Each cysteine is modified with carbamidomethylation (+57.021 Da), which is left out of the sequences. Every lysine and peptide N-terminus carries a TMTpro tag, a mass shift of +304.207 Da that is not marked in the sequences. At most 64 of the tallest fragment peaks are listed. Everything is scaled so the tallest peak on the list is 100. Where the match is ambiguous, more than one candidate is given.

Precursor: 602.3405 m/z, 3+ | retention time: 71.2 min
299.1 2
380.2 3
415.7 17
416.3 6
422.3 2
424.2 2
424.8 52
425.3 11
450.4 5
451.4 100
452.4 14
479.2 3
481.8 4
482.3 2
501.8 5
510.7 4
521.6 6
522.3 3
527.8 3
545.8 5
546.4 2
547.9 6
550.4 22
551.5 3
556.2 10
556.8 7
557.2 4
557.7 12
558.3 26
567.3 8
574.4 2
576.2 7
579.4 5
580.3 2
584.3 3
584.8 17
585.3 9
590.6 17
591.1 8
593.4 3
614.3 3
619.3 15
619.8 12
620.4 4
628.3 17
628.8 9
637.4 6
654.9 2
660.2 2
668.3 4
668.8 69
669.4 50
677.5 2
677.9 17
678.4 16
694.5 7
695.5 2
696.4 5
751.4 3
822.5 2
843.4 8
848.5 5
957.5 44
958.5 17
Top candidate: VEYFNPGGSVK
Match confidence: 98%
Close rivals: nothing close
Elemental formula: C71[13C]14H131N15[15N]4O23; Mass error: -1.1 ppm; Matched intensity: 57%; Order not fixed by the main ion series: V1-Y3
Annotated peaks: y6^2+ at 424.8; y1 at 451.4; y1 isotope at 452.4; y7^2+ at 481.8; y2 at 550.4; y2 isotope at 551.5; b7^2+ at 556.2; b8^2+ at 584.8; b9-18^2+ or y3-18 at 619.3; y3 at 637.4; a3 at 668.3; b10-18^2+ at 668.8; b10^2+ at 677.9; y4 at 694.5; y4 isotope at 695.5; b3 at 696.4; y5 at 751.4; b4 at 843.4; y6 at 848.5; b5 at 957.5; b5 isotope at 958.5

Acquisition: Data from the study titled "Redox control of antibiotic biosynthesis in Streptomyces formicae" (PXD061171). Sample origin: Streptomyces formicae. Experimental condition: material: whole-cell biomass; medium: SFM agar; time: 5 days growth. The protease here was trypsin. Instrument: Orbitrap Eclipse; fragmentation: CID. Low-resolution MS/MS; allow 0.5 m/z on fragment masses.